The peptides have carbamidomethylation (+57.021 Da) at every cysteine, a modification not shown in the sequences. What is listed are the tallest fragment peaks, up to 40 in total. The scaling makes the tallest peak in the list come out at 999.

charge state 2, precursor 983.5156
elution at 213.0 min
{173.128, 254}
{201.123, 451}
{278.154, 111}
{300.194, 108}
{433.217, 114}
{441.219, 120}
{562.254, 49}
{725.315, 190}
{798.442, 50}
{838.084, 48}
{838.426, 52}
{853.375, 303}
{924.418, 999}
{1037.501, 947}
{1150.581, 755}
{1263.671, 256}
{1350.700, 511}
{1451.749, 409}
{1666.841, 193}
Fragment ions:
  433.217 y4
  562.254 y5
  725.315 y6
  853.375 y7
  924.418 y8
  1037.501 y9
  1150.581 y10
  1263.671 y11
  1350.700 y12
  1451.749 y13
  1666.841 y15
  201.123 b2
  300.194 b3
  798.442 b8-H2O
  173.128 a2
Likeliest peptide: SLVSQTSLIIAQYESGNR [0.99]
Elemental formula: C84H140N24O30 | Calculated mass: 1965.0167 Da | Precursor error: -0.0 ppm | Intensity explained: 94% | Bonds covered: 12 of 17 | Neutral mass: 1965.017 Da | Residues whose order the peaks leave open: S1-L2, S4-Q5, S15-R18

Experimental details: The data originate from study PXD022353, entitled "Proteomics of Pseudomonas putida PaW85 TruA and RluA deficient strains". This sample is of Pseudomonas putida KT2440 origin. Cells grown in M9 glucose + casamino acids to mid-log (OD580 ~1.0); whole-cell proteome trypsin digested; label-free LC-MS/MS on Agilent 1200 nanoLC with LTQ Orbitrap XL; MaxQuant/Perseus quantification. The sample: strain: PaW85 (KT2440 isogenic); material: whole cells; genotype: rluA deletion; medium: M9 glucose + casamino acids; time: mid-log phase. Proteins were subjected to digestion with trypsin. Spectra from LTQ Orbitrap XL.